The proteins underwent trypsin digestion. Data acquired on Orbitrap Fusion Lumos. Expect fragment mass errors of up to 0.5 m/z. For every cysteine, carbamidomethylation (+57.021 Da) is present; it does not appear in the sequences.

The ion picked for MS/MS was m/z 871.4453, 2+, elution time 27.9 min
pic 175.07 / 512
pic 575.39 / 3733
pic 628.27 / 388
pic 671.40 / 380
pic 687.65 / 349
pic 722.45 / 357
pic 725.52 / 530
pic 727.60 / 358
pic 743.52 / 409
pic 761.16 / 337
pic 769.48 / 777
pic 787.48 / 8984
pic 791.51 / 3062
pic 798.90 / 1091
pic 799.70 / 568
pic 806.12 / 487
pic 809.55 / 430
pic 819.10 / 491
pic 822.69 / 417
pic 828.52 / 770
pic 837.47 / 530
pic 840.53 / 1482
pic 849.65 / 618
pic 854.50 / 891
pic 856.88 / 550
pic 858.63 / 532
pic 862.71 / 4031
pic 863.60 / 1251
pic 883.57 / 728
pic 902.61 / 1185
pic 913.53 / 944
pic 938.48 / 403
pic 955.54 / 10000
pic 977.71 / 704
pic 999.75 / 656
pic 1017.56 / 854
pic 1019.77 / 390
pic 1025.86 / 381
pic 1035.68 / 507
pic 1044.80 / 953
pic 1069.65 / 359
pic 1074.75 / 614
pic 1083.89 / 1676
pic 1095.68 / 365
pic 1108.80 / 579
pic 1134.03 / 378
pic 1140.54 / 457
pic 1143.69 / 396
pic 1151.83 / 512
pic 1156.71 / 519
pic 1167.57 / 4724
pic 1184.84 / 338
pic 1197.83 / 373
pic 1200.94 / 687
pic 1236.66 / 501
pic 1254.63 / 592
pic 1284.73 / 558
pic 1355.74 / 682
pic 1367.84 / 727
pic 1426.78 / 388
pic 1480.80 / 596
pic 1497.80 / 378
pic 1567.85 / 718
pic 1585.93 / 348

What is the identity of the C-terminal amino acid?
R, arginine.

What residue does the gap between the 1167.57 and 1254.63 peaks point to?
Subtraction gives 87.06, which matches the residue mass of serine (S) (87.03).

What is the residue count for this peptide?
A total of 16 residues.

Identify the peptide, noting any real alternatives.
* INAAAQRDDPDSLLSR, probability 0.99

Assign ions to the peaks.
[(175.07, "y1"), (575.39, "y5"), (722.45, "y13²⁺"), (725.52, "b7"), (769.48, "y7-H2O"), (787.48, "y7"), (840.53, "b8"), (862.71, "prec-H2O²⁺"), (902.61, "y8"), (938.48, "b9-NH3"), (955.54, "b9"), (1017.56, "y9"), (1035.68, "b10-NH3"), (1156.71, "y10-NH3"), (1167.57, "b11"), (1236.66, "b12-H2O"), (1254.63, "b12"), (1284.73, "y11-NH3"), (1355.74, "y12-NH3"), (1367.84, "b13"), (1426.78, "y13-NH3"), (1480.80, "b14"), (1497.80, "y14-NH3"), (1567.85, "b15")]

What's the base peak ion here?
The peak at m/z 955.54 belongs to b9, i.e. the first 9 residues (INAAAQRDD), charge 1+.